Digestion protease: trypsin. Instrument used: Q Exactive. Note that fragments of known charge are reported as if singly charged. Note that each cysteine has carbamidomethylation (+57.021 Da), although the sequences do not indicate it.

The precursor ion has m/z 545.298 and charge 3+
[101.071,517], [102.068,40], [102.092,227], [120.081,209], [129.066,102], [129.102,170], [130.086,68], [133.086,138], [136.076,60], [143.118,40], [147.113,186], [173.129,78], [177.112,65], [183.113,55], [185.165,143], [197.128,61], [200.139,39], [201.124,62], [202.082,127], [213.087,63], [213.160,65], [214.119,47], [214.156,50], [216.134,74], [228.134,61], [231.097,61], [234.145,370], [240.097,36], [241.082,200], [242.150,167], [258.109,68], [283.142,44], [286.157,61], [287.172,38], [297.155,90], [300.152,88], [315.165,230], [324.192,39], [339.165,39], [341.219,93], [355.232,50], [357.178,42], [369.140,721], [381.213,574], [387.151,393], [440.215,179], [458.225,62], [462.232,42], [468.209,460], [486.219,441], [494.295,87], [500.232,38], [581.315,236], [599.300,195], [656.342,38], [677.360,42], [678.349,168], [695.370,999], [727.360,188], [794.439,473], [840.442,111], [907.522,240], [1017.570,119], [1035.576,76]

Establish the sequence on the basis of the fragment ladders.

The precursor at m/z 545.298 with charge 3+ has a neutral mass of 1632.872 Da.

Series: y; read from: C-terminus; start: water plus a proton (19.018):
y1 147.113: +128.095 = K
y2 234.145: +87.032 = S
y3 381.213: +147.068 = F
y4 494.295: +113.082 = L/I
y6 695.370: +201.075 = possibly N + S (order not shown)
y7 794.439: +99.069 = V
y8 907.522: +113.083 = L/I
y9 1035.576: +128.054 = Q
Gap between the last y ion and the whole peptide (MH+): 598.30 = an unread stretch

b ions in order from the N-terminus, measured from a proton (1.007):
b 387.151: +386.144 = an unread stretch
b 486.219: +99.068 = V
b 599.300: +113.081 = L/I
b 727.360: +128.060 = Q
b 840.442: +113.082 = L/I

The steps fix [386.144]VLQLV[201.075]LFSK, where a mass stands for residues that they leave open. Each L may be isoleucine.

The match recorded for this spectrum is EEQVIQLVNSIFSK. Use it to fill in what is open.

386.144 Da is EEQ, whose residues add up to 386.144.
201.075 Da is NS, whose residues add up to 201.075.
Whole peptide: calculated 1632.872 Da, measured 1632.872.

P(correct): 0.99
Assignments:
101.07: imm. Q
120.08: imm. F
129.10: y1-H2O
130.09: y1-NH3
147.11: y1
173.13: int. SI-CO
183.11: int. SI-H2O
185.17: int. VI-CO
200.14: int. QV-CO
201.12: int. SI
202.08: int. NS
213.16: int. VI
214.12: int. VN
214.16: int. IQ-CO
216.13: y2-H2O
228.13: int. QV
231.10: a2
234.15: y2
240.10: int. EQ-H2O
241.08: b2-H2O
242.15: int. IQ
258.11: int. EQ
297.16: int. NSI-H2O
315.17: int. NSI
339.17: int. EQV-H2O
341.22: int. QVI
355.23: int. IQL
357.18: int. EQV
369.14: b3-H2O
381.21: y3
387.15: b3
458.23: a4
462.23: int. NSIF
468.21: b4-H2O
486.22: b4
494.30: y4
599.30: b5
677.36: y6-H2O
678.35: y6-NH3
695.37: y6
727.36: b6
794.44: y7
840.44: b7
907.52: y8
1017.57: y9-H2O
1035.58: y9